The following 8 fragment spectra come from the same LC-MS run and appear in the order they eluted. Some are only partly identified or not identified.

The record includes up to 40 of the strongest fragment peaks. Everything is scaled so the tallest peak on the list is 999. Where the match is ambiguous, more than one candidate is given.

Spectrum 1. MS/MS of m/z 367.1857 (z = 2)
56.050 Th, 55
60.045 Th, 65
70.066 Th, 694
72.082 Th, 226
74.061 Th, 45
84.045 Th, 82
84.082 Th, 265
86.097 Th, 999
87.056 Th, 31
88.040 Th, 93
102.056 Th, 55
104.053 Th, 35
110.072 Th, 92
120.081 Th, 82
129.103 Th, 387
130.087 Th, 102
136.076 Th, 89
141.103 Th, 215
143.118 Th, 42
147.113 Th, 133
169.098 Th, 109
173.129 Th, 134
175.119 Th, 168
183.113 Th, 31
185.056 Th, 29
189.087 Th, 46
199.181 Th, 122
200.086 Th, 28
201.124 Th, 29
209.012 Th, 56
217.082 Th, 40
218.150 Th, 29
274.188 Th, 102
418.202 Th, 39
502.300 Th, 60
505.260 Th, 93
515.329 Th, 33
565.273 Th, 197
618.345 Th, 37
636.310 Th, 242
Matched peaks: none
Best match: none found

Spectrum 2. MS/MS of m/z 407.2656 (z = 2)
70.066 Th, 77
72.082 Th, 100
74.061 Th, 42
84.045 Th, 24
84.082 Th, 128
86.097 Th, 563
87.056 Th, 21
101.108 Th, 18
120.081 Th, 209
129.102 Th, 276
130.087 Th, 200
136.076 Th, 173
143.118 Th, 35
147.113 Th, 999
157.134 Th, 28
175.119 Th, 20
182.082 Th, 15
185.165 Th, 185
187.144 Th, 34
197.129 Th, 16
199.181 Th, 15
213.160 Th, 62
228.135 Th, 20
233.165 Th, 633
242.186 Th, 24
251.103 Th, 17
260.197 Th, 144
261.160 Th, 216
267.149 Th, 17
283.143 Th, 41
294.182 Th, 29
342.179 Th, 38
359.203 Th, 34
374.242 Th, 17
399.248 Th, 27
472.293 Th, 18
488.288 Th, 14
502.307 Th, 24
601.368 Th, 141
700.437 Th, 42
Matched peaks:
147.113: y1
86.097: imm. L/I
129.102: y1-H2O
130.087: y1-NH3
185.165: a2
260.197: y2
601.368: y5
84.082: imm. K-NH3
72.082: imm. V
213.160: b2
700.437: y6
342.179: internal LNN
242.186: y2-H2O
87.056: imm. N
228.135: internal LN
101.108: imm. K
374.242: y3
488.288: y4
Best match: IVLNNIK
Estimated probability: 0.98
Elemental formula: C37H68N10O10
Monoisotopic mass: 812.5120 Da
Cleavages seen: 6 of 6
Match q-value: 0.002
Protein's organism: Saccharomyces cerevisiae
Residues whose order the peaks leave open: none

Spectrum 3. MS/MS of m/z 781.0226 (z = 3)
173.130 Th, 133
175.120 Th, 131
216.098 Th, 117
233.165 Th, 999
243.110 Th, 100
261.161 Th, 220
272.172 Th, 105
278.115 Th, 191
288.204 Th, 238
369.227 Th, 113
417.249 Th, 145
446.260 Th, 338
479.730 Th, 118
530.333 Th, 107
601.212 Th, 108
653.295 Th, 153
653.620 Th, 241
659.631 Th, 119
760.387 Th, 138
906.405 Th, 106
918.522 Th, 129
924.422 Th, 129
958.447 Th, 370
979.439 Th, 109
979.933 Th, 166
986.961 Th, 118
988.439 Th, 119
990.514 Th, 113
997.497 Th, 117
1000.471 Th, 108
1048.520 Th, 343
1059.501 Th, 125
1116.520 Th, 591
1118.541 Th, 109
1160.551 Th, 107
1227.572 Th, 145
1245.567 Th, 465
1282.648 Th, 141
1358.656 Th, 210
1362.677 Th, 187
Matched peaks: none
Best match: none found

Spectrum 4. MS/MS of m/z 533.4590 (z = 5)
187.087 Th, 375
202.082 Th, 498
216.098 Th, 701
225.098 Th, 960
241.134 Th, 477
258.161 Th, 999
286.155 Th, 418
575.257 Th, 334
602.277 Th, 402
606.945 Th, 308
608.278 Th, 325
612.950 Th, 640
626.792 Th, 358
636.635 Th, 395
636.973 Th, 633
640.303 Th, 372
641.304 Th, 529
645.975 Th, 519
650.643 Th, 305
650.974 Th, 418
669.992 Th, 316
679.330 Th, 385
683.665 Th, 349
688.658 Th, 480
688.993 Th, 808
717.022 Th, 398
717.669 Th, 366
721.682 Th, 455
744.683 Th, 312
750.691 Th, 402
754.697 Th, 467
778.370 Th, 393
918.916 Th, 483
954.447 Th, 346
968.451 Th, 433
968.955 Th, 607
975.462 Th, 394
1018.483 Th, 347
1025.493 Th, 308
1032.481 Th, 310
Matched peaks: none
Best match: unknown

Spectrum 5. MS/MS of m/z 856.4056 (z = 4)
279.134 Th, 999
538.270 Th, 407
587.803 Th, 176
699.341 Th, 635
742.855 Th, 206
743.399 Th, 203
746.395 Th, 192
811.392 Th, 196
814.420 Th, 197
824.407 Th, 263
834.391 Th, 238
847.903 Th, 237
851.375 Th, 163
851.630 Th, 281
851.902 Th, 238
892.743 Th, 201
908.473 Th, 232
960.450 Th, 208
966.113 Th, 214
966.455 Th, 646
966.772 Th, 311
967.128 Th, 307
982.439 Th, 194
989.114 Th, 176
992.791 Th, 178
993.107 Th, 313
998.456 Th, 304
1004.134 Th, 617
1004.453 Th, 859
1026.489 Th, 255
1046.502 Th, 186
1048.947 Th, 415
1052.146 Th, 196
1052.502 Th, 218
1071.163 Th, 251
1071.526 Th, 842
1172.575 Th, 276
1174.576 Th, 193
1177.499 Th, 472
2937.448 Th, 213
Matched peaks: none
Best match: unidentified

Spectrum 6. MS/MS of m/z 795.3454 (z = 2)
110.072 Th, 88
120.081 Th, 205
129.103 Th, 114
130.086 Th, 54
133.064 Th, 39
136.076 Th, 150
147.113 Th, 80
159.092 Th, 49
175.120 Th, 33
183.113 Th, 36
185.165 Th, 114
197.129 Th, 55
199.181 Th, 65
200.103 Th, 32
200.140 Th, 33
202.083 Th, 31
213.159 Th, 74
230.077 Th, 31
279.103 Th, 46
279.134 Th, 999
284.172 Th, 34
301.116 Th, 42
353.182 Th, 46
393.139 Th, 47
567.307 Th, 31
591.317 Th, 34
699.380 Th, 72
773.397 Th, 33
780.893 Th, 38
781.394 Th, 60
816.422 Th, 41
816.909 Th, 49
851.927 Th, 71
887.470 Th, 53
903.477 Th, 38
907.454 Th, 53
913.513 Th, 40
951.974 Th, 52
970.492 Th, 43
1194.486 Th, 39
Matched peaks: none
Best match: no confident match

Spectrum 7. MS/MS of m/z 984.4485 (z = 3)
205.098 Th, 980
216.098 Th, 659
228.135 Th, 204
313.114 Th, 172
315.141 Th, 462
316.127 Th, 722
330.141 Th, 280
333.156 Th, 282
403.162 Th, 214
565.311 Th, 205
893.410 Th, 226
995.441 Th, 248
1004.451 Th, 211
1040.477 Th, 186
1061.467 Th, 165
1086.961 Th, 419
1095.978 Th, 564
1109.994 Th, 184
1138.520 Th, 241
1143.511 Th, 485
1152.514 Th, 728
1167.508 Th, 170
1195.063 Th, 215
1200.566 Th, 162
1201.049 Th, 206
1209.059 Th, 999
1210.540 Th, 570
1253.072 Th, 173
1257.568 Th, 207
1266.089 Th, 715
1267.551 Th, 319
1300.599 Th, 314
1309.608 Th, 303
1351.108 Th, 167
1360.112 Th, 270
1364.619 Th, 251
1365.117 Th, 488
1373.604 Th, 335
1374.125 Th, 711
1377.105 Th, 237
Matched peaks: none
Best match: unassigned

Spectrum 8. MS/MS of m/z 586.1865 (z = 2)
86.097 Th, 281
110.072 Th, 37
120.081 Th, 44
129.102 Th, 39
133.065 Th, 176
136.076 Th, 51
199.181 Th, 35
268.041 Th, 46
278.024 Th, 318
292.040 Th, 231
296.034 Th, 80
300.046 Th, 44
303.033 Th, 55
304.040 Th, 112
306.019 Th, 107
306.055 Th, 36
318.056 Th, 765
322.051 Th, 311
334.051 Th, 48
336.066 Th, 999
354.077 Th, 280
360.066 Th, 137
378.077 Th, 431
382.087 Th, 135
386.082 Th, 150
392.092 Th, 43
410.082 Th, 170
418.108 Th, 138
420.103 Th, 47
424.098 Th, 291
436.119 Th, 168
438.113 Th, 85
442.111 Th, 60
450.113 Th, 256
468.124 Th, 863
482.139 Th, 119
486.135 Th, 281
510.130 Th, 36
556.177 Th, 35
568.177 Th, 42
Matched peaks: none
Best match: unassigned

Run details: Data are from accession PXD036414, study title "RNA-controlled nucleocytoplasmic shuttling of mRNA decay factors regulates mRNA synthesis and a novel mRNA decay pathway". Species sampled: Saccharomyces cerevisiae. Recorded for this sample: treatment: anti-FLAG pull-down (bait Xrn1-FLAG); extract: SDS-PAGE in-gel tryptic digest. The proteins underwent trypsin digestion. Acquired on Q Exactive with HCD.